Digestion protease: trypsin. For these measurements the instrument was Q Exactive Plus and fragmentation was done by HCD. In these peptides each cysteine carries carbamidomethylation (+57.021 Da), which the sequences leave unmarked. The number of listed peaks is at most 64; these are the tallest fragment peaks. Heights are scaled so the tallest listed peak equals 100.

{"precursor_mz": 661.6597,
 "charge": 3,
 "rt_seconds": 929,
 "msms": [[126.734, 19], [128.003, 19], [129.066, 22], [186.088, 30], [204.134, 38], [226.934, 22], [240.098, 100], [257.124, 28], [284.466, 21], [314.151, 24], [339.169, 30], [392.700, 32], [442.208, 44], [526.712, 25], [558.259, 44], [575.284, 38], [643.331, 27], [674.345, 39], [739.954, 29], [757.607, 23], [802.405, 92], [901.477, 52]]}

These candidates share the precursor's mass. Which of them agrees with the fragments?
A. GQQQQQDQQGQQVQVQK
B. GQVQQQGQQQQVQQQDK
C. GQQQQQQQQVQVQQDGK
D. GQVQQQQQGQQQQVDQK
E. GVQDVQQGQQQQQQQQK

C, peptide GQQQQQQQQVQVQQDGK. Matched ions (b and y): 4 for A, 1 for B, 9 for C, 1 for D and 0 for E.

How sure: 0.99
Explained peaks:
ion	m/z
b2	186.088
y2	204.134
QQ internal	257.124
b3	314.151
y7-H2O^2	392.700
b4	442.208
y5-NH3	558.259
y5	575.284
y11^2	643.331
y6	674.345
y7	802.405
y8	901.477